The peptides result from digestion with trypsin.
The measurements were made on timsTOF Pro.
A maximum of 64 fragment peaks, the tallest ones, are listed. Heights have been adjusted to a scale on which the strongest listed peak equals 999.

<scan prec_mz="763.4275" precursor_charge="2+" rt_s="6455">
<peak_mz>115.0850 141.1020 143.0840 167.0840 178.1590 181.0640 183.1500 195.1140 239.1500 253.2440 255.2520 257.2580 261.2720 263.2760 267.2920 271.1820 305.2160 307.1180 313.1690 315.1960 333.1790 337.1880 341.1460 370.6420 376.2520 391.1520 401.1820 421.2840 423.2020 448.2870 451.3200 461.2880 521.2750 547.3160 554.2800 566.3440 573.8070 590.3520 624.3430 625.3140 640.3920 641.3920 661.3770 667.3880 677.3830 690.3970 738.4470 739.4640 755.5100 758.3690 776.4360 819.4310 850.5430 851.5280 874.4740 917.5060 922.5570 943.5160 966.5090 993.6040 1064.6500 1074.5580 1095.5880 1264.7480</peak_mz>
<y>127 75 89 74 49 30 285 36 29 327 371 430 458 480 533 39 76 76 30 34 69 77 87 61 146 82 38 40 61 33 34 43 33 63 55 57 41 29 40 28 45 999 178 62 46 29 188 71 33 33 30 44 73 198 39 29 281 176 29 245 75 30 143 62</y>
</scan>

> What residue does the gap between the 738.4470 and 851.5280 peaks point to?
Here the gap is 113.0810, a match for leucine or isoleucine (L/I) with its residue mass of 113.0841.

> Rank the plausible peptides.
  (tmtpro)-APPAPLAAAEVTN, 0.99

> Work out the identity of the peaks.
333.1790 → y3
376.2520 → b1
641.3920 → b4
738.4470 → b5
851.5280 → b6
922.5570 → b7
993.6040 → b8
1064.6500 → b9
305.2160 → cleaved tag

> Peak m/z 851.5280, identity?
Assignment for m/z 851.5280: b6, i.e. the first 6 residues (APPAPL), charge 1+.